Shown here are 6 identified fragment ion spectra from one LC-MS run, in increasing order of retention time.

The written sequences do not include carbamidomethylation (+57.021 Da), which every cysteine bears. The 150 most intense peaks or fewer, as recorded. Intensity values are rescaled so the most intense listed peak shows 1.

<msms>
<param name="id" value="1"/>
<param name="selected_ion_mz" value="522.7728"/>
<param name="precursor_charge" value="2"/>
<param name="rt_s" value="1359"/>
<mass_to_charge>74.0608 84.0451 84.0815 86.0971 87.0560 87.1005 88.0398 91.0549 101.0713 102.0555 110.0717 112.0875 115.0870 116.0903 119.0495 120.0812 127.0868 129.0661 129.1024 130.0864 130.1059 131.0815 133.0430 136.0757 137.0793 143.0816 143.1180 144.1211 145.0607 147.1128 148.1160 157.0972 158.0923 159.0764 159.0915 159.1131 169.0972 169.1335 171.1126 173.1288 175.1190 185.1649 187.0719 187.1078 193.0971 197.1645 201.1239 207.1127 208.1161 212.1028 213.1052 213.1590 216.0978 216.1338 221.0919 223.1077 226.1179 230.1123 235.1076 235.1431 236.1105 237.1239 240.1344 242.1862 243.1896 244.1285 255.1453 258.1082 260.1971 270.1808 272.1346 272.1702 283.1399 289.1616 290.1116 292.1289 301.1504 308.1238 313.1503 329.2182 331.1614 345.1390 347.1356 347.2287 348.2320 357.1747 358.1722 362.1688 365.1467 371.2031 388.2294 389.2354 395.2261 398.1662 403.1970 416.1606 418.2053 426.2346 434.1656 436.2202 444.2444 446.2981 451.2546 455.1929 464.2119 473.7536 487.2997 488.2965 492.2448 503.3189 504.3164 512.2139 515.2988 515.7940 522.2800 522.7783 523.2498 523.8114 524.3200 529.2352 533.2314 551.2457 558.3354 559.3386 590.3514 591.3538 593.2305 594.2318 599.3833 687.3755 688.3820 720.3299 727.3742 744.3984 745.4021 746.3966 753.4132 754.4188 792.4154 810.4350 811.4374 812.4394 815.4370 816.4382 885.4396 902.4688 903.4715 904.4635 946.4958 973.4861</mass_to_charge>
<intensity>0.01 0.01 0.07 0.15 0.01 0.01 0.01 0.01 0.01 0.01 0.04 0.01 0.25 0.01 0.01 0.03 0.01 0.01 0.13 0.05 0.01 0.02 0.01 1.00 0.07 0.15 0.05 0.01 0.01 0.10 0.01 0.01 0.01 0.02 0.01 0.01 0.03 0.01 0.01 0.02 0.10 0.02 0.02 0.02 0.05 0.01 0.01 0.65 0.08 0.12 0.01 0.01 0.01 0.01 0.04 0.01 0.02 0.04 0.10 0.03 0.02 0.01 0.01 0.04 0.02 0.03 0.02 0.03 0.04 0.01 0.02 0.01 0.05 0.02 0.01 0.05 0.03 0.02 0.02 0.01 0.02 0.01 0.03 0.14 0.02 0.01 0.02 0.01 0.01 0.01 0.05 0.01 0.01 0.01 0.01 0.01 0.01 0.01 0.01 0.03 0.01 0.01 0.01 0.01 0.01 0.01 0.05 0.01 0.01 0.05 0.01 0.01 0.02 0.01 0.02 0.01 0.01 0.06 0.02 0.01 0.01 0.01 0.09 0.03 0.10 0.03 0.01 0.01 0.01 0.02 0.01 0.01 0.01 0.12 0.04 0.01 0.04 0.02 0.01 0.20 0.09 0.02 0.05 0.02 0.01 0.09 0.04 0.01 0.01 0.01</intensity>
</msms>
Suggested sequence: [Carbamyl]-VSAGEAVVNR 90%
Peak identities: {"175.1190": "y1 +R", "289.1616": "y2 +N", "388.2294": "y3 +V", "487.2997": "y4 +V", "558.3354": "y5 +A", "687.3755": "y6 +E", "744.3984": "y7 +G", "815.4370": "y8 +A", "902.4688": "y9 +S", "143.0816": "b1 +[Carbamyl]-V", "230.1123": "b2 +S", "301.1504": "b3 +A", "358.1722": "b4 +G", "158.0923": "y1-NH3", "272.1346": "y2-NH3", "371.2031": "y3-NH3", "727.3742": "y7-NH3", "885.4396": "y9-NH3", "212.1028": "b2-H2O", "283.1399": "b3-H2O", "115.0870": "a1", "522.7783": "precursor++", "216.0978": "int. SAG", "258.1082": "int. AGE", "270.1808": "int. AVV", "345.1390": "int. SAGE", "357.1747": "int. GEAV", "84.0451": "imm(E-H2O)", "87.0560": "imm(N)", "102.0555": "imm(E)", "112.0875": "imm(R-NH3)", "116.0903": "a1 M+1", "213.1052": "b2-H2O M+1", "389.2354": "y3 M+1", "559.3386": "y5 M+1", "688.3820": "y6 M+1", "745.4021": "y7 M+1", "816.4382": "y8 M+1", "903.4715": "y9 M+1"}

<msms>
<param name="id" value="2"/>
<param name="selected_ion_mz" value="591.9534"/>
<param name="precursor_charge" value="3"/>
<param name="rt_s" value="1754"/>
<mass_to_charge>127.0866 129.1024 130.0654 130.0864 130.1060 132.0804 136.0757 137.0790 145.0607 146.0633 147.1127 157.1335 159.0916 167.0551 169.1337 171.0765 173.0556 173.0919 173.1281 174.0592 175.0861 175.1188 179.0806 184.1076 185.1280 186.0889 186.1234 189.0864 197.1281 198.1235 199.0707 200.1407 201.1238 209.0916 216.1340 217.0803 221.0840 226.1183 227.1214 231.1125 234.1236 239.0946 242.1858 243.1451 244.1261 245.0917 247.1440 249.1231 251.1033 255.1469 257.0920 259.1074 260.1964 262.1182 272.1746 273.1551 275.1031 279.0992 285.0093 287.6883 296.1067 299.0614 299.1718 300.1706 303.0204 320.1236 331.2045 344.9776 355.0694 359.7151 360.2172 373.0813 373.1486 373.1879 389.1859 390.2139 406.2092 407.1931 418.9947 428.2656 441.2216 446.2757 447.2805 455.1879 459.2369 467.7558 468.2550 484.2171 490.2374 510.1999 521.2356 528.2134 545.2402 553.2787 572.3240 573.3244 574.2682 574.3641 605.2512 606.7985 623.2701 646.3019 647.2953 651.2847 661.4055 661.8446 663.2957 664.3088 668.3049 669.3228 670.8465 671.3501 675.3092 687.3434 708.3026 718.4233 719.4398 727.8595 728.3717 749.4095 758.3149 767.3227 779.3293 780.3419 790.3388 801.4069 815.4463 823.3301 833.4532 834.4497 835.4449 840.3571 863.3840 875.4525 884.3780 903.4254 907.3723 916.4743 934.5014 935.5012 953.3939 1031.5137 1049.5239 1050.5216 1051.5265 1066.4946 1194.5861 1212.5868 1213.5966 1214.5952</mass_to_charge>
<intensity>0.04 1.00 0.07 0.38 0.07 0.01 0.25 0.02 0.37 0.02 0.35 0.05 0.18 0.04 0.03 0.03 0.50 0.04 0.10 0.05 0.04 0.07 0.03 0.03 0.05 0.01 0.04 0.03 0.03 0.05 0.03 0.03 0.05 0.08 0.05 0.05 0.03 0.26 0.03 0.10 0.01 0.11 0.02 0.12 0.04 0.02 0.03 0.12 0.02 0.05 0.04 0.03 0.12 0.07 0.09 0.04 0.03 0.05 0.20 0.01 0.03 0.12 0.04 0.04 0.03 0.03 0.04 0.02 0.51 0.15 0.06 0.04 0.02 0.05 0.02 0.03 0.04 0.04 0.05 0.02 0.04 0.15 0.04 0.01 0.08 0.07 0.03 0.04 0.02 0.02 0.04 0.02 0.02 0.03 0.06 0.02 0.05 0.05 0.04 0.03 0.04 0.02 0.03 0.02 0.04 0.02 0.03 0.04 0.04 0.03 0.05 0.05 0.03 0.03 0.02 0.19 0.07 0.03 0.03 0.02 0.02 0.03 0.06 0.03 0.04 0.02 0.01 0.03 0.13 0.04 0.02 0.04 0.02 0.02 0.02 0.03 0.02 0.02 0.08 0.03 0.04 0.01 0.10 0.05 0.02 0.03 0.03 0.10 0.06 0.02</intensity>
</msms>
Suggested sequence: [Carbamyl]-EFNKYDTDGSKWIK 99%
Peak identities: {"147.1127": "y1 +K", "260.1964": "y2 +I", "446.2757": "y3 +W", "287.6883": "y4++ +K", "661.4055": "y5 +S", "331.2045": "y5++", "718.4233": "y6 +G", "359.7151": "y6++", "833.4532": "y7 +D", "934.5014": "y8 +T", "467.7558": "y8++", "1049.5239": "y9 +D", "1212.5868": "y10 +Y", "606.7985": "y10++", "670.8465": "y11++ +K", "727.8595": "y12++ +N", "801.4069": "y13++ +F", "173.0556": "b1 +[Carbamyl]-E", "320.1236": "b2 +F", "840.3571": "b6", "129.1024": "y1-H2O", "130.0864": "y1-NH3", "242.1858": "y2-H2O", "428.2656": "y3-H2O", "815.4463": "y7-H2O", "459.2369": "y8-NH3++", "1031.5137": "y9-H2O", "1194.5861": "y10-H2O", "661.8446": "y11-H2O++", "545.2402": "b4-NH3", "708.3026": "b5-NH3", "823.3301": "b6-NH3", "145.0607": "a1", "255.1469": "int. GSK-H2O", "273.1551": "int. GSK", "390.2139": "int. FNK", "406.2092": "int. NKY", "407.1931": "int. KYD", "521.2356": "int. NKYD", "553.2787": "int. FNKY", "136.0757": "imm(Y)", "159.0916": "imm(W)", "130.1060": "y1-H2O M+1", "137.0790": "imm(Y) M+1", "146.0633": "a1 M+1", "174.0592": "b1 M+1", "360.2172": "y6++ M+1", "447.2805": "y3 M+1", "468.2550": "y8++ M+1", "671.3501": "y11++ M+1", "834.4497": "y7 M+1", "935.5012": "y8 M+1", "1050.5216": "y9 M+1", "1051.5265": "y9 M+2", "1213.5966": "y10 M+1", "1214.5952": "y10 M+2"}

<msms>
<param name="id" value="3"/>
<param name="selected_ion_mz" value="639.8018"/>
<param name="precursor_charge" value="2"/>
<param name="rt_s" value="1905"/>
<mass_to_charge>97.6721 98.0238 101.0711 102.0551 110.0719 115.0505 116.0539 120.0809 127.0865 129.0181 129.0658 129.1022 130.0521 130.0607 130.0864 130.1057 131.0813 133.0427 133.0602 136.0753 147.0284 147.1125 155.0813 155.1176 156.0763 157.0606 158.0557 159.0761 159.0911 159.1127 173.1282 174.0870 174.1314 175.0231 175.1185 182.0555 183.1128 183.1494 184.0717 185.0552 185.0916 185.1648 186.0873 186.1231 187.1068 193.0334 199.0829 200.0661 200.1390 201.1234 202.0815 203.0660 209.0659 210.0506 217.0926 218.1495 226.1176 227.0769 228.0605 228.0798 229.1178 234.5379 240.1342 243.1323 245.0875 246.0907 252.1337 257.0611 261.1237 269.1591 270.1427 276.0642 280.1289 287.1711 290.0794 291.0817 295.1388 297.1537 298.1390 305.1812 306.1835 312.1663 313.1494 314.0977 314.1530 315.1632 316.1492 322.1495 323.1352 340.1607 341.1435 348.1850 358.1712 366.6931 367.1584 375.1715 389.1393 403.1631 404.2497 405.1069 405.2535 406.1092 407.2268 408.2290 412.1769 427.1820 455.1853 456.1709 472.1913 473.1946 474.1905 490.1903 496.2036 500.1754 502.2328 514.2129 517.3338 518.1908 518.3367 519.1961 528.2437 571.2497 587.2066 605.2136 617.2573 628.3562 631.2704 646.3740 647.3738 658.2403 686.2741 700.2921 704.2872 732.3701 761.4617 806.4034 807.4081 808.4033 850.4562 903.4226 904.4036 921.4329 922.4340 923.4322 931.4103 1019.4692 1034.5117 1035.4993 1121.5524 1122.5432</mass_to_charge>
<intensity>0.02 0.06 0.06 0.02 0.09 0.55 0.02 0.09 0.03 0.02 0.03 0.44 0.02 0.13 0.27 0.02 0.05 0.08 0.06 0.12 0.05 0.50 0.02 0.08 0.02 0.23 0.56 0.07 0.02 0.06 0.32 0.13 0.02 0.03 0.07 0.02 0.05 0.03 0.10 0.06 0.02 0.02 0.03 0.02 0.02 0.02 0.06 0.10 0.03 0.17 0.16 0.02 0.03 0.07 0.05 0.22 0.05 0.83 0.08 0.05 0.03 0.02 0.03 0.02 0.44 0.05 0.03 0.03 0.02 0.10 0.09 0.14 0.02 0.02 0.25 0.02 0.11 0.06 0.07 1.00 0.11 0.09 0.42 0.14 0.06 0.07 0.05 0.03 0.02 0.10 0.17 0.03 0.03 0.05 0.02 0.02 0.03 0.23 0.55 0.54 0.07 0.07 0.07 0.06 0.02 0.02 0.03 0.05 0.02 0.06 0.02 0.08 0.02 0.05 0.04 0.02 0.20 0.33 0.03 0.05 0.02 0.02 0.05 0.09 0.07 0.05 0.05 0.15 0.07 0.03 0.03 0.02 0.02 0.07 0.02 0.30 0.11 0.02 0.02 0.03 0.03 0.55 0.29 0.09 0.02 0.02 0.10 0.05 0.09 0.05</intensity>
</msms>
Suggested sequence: [Carbamyl]-NSLDCEIVSAK 99%
Peak identities: {"147.1125": "y1 +K", "218.1495": "y2 +A", "305.1812": "y3 +S", "404.2497": "y4 +V", "517.3338": "y5 +I", "646.3740": "y6 +E", "806.4034": "y7 +C", "921.4329": "y8 +D", "1034.5117": "y9 +L", "1121.5524": "y10 +S", "158.0557": "b1 +[Carbamyl]-N", "245.0875": "b2 +S", "358.1712": "b3 +L", "473.1946": "b4 +D", "129.1022": "y1-H2O", "130.0864": "y1-NH3", "200.1390": "y2-H2O", "201.1234": "y2-NH3", "287.1711": "y3-H2O", "903.4226": "y8-H2O", "904.4036": "y8-NH3", "227.0769": "b2-H2O", "228.0605": "b2-NH3", "340.1607": "b3-H2O", "341.1435": "b3-NH3", "455.1853": "b4-H2O", "456.1709": "b4-NH3", "130.0607": "a1", "217.0926": "a2", "131.0813": "int. SA-CO", "159.0761": "int. SA", "159.1127": "int. VS-CO", "187.1068": "int. VS", "229.1178": "int. LD", "243.1323": "int. EI", "276.0642": "int. DC", "290.0794": "int. CE", "298.1390": "int. SLD-H2O", "316.1492": "int. SLD", "403.1631": "int. CEI", "405.1069": "int. DCE", "502.2328": "int. CEIV", "518.1908": "int. LDCE", "102.0551": "imm(E)", "133.0427": "imm(C(cam))", "228.0798": "b2-H2O M+1", "246.0907": "b2 M+1", "291.0817": "int. CE M+1", "306.1835": "y3 M+1", "405.2535": "y4 M+1", "406.1092": "int. DCE M+1", "518.3367": "y5 M+1", "519.1961": "int. LDCE M+1", "647.3738": "y6 M+1", "807.4081": "y7 M+1", "922.4340": "y8 M+1", "923.4322": "y8 M+2"}

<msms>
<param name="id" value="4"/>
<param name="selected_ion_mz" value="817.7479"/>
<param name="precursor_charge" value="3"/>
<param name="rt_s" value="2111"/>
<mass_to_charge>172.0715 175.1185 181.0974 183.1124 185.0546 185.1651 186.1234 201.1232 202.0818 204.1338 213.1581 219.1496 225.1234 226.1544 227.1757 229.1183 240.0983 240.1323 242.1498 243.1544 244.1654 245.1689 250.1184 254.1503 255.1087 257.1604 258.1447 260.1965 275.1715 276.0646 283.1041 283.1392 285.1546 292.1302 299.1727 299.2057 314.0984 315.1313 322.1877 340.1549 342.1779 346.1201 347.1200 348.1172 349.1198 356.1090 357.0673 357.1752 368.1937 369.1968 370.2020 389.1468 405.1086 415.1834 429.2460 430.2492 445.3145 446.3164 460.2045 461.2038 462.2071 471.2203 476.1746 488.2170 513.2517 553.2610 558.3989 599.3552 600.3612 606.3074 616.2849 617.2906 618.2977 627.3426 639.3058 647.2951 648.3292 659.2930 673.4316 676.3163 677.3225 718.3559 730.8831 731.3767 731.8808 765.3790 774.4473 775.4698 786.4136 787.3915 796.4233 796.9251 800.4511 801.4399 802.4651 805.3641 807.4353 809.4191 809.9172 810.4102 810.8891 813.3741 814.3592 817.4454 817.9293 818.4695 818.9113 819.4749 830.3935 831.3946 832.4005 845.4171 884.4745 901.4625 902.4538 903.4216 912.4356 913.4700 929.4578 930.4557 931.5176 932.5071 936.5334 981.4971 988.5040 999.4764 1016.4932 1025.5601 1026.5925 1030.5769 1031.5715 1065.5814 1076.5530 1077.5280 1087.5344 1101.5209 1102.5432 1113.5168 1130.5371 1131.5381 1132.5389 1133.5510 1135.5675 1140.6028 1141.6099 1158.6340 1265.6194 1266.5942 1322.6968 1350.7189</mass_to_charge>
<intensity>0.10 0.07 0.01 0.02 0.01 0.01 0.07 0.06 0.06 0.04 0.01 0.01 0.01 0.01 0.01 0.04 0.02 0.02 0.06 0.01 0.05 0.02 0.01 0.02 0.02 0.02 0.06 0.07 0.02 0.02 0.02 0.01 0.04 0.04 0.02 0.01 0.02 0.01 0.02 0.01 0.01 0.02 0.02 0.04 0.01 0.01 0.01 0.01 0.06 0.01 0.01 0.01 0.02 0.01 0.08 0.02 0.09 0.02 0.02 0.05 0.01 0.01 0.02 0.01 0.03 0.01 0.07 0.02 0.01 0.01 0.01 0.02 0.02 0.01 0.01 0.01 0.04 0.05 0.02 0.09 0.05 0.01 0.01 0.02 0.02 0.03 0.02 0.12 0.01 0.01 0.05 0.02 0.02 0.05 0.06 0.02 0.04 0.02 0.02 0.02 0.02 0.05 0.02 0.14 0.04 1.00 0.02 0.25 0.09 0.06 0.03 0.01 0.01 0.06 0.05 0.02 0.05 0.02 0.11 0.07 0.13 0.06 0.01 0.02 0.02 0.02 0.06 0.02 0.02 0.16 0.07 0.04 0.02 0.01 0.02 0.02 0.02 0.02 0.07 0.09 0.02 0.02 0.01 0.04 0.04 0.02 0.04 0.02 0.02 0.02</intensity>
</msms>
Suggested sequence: [Carbamyl]-QQGRYPGVSNYQVEEDIGKLK 99%
Peak identities: {"260.1965": "y2 +LK", "445.3145": "y4 +GK", "558.3989": "y5 +I", "673.4316": "y6 +D", "802.4651": "y7 +E", "931.5176": "y8 +E", "1030.5769": "y9 +V", "1158.6340": "y10 +Q", "1076.5530": "y19++", "172.0715": "b1 +[Carbamyl]-Q", "513.2517": "b4 +QGR", "676.3163": "b5 +Y", "830.3935": "b7 +PG", "929.4578": "b8 +V", "1016.4932": "b9 +S", "1130.5371": "b10 +N", "647.2951": "b11++ +Y", "1141.6099": "y10-NH3", "283.1041": "b2-NH3", "659.2930": "b5-NH3", "813.3741": "b7-NH3", "912.4356": "b8-NH3", "999.4764": "b9-NH3", "1113.5168": "b10-NH3", "901.4625": "a8", "1102.5432": "a10", "254.1503": "int. PGV", "299.2057": "int. IGK", "357.1752": "int. QVE", "415.1834": "int. EDIG", "446.3164": "y4 M+1", "677.3225": "b5 M+1", "831.3946": "b7 M+1", "832.4005": "b7 M+2", "930.4557": "b8 M+1", "1031.5715": "y9 M+1", "1131.5381": "b10 M+1", "1132.5389": "b10 M+2", "1133.5510": "b10 M+3"}

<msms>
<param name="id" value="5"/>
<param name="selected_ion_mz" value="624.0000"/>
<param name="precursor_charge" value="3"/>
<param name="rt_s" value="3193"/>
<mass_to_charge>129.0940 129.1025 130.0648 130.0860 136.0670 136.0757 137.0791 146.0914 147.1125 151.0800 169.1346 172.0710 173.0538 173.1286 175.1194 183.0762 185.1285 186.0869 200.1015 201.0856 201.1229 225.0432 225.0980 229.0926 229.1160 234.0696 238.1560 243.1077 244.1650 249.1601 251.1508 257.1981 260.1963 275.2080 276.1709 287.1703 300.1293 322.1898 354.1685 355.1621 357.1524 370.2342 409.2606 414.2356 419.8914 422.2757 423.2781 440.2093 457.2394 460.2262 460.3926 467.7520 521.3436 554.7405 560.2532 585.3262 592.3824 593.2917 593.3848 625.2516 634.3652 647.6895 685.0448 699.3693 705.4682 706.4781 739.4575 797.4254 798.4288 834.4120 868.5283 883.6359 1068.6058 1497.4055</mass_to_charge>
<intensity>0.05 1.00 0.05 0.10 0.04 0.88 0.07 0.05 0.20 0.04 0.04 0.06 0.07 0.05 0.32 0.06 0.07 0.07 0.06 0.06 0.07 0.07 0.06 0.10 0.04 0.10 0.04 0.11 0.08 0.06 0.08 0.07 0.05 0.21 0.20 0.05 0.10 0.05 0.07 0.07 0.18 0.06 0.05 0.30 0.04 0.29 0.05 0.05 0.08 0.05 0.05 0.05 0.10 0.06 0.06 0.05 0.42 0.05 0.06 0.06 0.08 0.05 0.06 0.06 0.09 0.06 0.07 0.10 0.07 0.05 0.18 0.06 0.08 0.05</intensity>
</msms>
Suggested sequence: [Carbamyl]-MKQELEAEYLAVFKK 99%
Peak identities: {"147.1125": "y1 +K", "275.2080": "y2 +K", "422.2757": "y3 +F", "521.3436": "y4 +V", "592.3824": "y5 +A", "705.4682": "y6 +L", "868.5283": "y7 +Y", "1068.6058": "y9 +AE", "560.2532": "b4", "129.1025": "y1-H2O", "130.0860": "y1-NH3", "257.1981": "y2-H2O", "136.0757": "imm(Y)", "137.0791": "imm(Y) M+1", "423.2781": "y3 M+1", "593.3848": "y5 M+1", "706.4781": "y6 M+1"}

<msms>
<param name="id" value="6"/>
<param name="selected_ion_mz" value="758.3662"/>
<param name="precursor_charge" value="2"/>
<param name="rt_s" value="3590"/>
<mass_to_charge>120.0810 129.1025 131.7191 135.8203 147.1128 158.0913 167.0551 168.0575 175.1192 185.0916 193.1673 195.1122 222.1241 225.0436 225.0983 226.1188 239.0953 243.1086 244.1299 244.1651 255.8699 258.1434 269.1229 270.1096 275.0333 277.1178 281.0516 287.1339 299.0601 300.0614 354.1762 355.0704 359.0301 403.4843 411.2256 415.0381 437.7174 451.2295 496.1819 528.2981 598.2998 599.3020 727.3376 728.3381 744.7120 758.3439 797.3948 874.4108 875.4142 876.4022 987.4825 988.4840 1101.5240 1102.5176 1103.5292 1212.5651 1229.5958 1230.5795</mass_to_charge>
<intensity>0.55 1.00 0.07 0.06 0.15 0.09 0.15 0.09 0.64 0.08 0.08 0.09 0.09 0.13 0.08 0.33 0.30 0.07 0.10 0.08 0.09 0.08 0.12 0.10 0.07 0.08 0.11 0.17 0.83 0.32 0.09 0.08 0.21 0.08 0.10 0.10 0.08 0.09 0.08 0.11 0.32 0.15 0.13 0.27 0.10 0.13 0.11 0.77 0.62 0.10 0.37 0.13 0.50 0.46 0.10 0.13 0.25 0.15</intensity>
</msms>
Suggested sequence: [Carbamyl]-DKQNIFEFFER 99%
Peak identities: {"175.1192": "y1 +R", "451.2295": "y3 +FE", "598.2998": "y4 +F", "727.3376": "y5 +E", "874.4108": "y6 +F", "987.4825": "y7 +I", "1101.5240": "y8 +N", "1229.5958": "y9 +Q", "287.1339": "b2 +[Carbamyl]-DK", "1212.5651": "b9", "158.0913": "y1-NH3", "269.1229": "b2-H2O", "270.1096": "b2-NH3", "243.1086": "int. QN", "277.1178": "int. FE", "120.0810": "imm(F)", "599.3020": "y4 M+1", "875.4142": "y6 M+1", "988.4840": "y7 M+1"}

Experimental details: The specimen is from Homo sapiens. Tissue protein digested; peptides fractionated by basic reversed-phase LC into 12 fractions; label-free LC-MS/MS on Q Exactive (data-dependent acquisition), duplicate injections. Experimental condition: material: lung tissue; clinical group: lung squamous cell carcinoma tumor; method: label-free LC-MS/MS, Q Exactive, basic reversed-phase fractionation; fraction: bRPLC fraction 01. Enzyme used for proteolysis: trypsin. Spectra were acquired by HCD fragmentation.